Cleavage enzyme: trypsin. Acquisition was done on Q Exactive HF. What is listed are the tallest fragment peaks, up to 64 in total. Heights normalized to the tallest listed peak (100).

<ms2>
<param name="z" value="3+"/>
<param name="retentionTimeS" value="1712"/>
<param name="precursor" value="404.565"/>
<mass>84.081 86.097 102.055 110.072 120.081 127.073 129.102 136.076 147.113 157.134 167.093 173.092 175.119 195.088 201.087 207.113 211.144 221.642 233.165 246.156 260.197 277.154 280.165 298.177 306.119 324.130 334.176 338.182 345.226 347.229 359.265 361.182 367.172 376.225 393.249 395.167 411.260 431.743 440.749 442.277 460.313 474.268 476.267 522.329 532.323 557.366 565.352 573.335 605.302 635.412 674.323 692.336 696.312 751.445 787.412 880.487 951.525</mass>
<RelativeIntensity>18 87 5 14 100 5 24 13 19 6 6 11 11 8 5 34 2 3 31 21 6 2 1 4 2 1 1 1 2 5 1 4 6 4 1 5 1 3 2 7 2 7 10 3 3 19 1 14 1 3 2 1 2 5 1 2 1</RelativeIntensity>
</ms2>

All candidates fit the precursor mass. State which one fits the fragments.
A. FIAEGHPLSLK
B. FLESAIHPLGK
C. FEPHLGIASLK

A = FIAEGHPLSLK. b and y ions matched in the spectrum: 11 for A, 3 for B and 3 for C.

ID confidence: 99%
What each peak is:
Imm-K-NH3 84.081
Imm-L/I 86.097
Imm-E 102.055
Imm-H 110.072
Imm-F 120.081
y1-H2O 129.102
y1 147.113
int GH-CO 167.093
int AE-CO 173.092
int GH 195.088
int AE 201.087
int PL 211.144
a2 233.165
y2 260.197
int PLS-H2O 280.165
int PLS 298.177
int EGH-H2O 306.119
int EGH 324.130
y3 347.229
y7 2+ 376.225
int AEGH 395.167
int PLSL 411.260
y8-H2O 2+ 431.743
y8 2+ 440.749
y4 460.313
y9 2+ 476.267
y5 557.366
y7 751.445
y8 880.487
y9 951.525